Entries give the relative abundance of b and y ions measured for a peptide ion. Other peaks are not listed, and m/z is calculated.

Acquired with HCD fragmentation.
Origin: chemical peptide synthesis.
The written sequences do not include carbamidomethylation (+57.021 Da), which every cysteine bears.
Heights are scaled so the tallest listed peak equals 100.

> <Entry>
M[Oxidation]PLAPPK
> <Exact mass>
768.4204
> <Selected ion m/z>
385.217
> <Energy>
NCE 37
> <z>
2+
mz	I	label
147.11	13	y1
244.17	54	y2
245.10	17	b2
311.70	5	y6++
341.22	100	y3
358.18	11	b3
412.26	18	y4
429.22	20	b4
525.34	1	y5
526.27	1	b5
622.39	4	y6

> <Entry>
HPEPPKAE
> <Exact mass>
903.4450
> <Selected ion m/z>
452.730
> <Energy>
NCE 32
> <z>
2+
mz	I	label
148.06	17	y1
219.10	22	y2
235.12	30	b2
271.15	2	y5++
343.68	2	b6++
347.19	4	y3
364.16	15	b3
379.20	8	b7++
384.20	11	y7++
444.25	13	y4
461.21	13	b4
541.30	100	y5
558.27	6	b5
686.36	3	b6
767.39	13	y7

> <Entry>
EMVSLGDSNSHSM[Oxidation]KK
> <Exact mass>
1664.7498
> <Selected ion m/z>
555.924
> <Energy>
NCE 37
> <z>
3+
mz	I	label
147.11	34	y1
261.09	58	b2
275.21	18	y2
323.67	2	y5++
360.16	4	b3
367.19	3	y6++
422.24	14	y3
424.21	8	y7++
467.72	47	y8++
509.28	33	y4
525.24	17	y9++
553.75	100	y10++
610.29	41	y11++
646.33	20	y5
653.81	53	y12++
703.34	11	y13++
733.37	24	y6
847.41	11	y7
934.44	20	y8
1049.47	8	y9
1106.49	41	y10
1219.57	2	y11
1306.61	2	y12

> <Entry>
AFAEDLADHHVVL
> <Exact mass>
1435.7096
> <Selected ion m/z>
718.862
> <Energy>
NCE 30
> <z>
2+
mz	I	label
132.10	11	y1
219.11	100	b2
231.17	29	y2
290.15	44	b3
419.19	10	b4
467.30	16	y4
534.22	14	b5
554.25	69	b10++
574.29	13	y10++
603.78	63	b11++
604.36	13	y5
609.81	25	y11++
647.30	8	b6
653.31	44	b12++
683.34	16	y12++
790.42	22	y7
903.50	18	y8
970.43	14	b9
1018.53	24	y9
1107.49	29	b10
1147.57	18	y10
1206.55	12	b11
1218.61	33	y11

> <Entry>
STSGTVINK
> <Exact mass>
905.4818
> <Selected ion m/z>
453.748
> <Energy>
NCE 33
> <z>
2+
mz	I	label
147.11	37	y1
189.09	55	b2
261.16	89	y2
374.24	58	y3
473.31	19	y4
574.36	14	y5
631.38	40	y6
718.41	100	y7
819.46	2	y8

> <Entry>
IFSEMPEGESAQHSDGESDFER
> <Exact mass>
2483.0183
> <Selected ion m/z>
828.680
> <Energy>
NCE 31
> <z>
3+
mz	I	label
175.12	15	y1
226.12	3	y3++
261.16	26	b2
304.16	3	y2
348.19	11	b3
451.23	25	y3
477.23	7	b4
566.26	2	y4
589.74	5	y10++
653.29	11	y5
689.29	3	y12++
732.80	9	y13++
825.83	25	y15++
839.35	33	y7
890.36	7	y16++
938.88	100	y17++
954.38	13	y8
1004.40	16	y18++
1041.41	27	y9
1068.92	3	y19++
1112.44	18	y20++
1178.47	28	y10
1185.97	3	y21++
1306.56	8	b12
1377.57	5	y12
1464.60	8	y13

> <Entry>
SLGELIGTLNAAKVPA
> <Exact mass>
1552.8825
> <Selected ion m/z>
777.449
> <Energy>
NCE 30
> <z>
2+
mz	I	label
187.11	100	y2
201.12	10	b2
258.14	5	b3
286.18	6	y3
387.19	12	b4
414.27	2	y4
500.27	12	b5
613.36	5	b6
670.38	3	b7
771.42	2	b8
884.51	3	b9
941.54	9	y10
1054.63	4	y11
1069.59	5	b11
1140.63	4	b12
1167.71	6	y12
1268.72	3	b13
1367.79	23	b14

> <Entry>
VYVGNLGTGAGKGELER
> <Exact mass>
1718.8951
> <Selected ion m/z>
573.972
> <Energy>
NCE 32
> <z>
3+
mz	I	label
175.12	15	y1
263.14	100	b2
304.16	4	y2
362.21	4	b3
366.21	1	y6++
394.72	3	y7++
417.25	9	y3
430.24	2	y8++
458.75	10	y9++
509.27	12	y10++
537.78	43	y11++
546.29	3	y4
594.32	27	y12++
603.31	21	y5
651.34	18	y13++
652.34	3	b14++
679.85	95	y14++
729.39	98	y15++
731.40	4	y6
788.43	17	y7
810.92	16	y16++
859.46	6	y8
916.48	19	y9
1017.53	10	y10
1074.55	30	y11
1187.64	3	y12
1358.70	2	y14

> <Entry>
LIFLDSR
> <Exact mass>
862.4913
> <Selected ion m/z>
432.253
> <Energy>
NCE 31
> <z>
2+
mz	I	label
175.12	7	y1
227.18	20	b2
262.15	65	y2
374.24	1	b3
377.18	14	y3
490.26	16	y4
637.33	100	y5
750.41	8	y6

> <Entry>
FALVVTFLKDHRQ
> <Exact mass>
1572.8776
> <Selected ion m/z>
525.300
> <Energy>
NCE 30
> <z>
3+
mz	I	label
147.08	25	y1
219.11	38	b2
303.18	3	y2
332.20	14	b3
398.72	5	y6++
440.24	29	y3
472.26	8	y7++
522.78	22	y8++
555.26	10	y4
572.32	55	y9++
621.85	63	y10++
678.39	100	y11++
683.36	10	y5
714.41	8	b12++
796.44	11	y6
1044.56	8	y8

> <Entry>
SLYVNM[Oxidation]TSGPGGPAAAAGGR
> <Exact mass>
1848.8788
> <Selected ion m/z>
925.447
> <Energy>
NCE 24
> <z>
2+
mz	I	label
175.12	6	y1
201.12	8	b2
232.14	11	y2
289.16	44	y3
360.20	40	y4
364.19	57	b3
431.24	44	y5
463.26	20	b4
469.74	1	y12++
502.27	26	y6
573.31	3	y7
577.30	9	b5
637.30	5	y15++
670.36	38	y8
694.32	40	y16++
724.33	17	b6
727.38	25	y9
743.86	39	y17++
784.41	8	y10
825.38	82	b7
881.46	91	y11
912.41	10	b8
938.48	100	y12
969.43	10	b9
1025.51	74	y13
1123.51	6	b11
1126.56	57	y14
1180.53	8	b12
1273.60	25	y15
1348.62	7	b14
1387.64	58	y16
1419.66	12	b15
1486.71	10	y17
1490.69	9	b16
1561.73	9	b17
1618.75	2	b18
1675.77	1	b19

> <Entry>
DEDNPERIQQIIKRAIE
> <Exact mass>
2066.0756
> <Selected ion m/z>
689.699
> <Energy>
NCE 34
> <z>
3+
mz	I	label
148.06	10	y1
245.08	63	b2
261.14	2	y2
308.69	1	y5++
360.10	35	b3
365.23	7	y6++
421.78	6	y7++
428.68	7	b7++
474.15	11	b4
485.22	2	b8++
485.81	4	y8++
488.28	8	y4
549.25	5	b9++
549.84	3	y9++
606.38	2	y10++
613.28	9	b10++
616.38	22	y5
669.82	1	b11++
729.46	35	y6
748.95	7	y12++
797.48	100	y13++
842.55	15	y7
854.50	28	y14++
856.34	4	b7
912.01	37	y15++
960.52	1	b16++
969.43	4	b8
970.60	8	y8
1097.49	3	b9
1098.66	2	y9
1225.54	3	b10

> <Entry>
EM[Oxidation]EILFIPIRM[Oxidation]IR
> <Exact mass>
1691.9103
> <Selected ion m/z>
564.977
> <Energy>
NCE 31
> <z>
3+
mz	I	label
175.12	4	y1
277.09	7	b2
401.24	12	y6++
406.13	3	b3
457.78	11	y7++
531.32	53	y8++
587.86	100	y9++
644.40	35	y10++
708.92	69	y11++
782.44	1	y12++
801.48	2	y6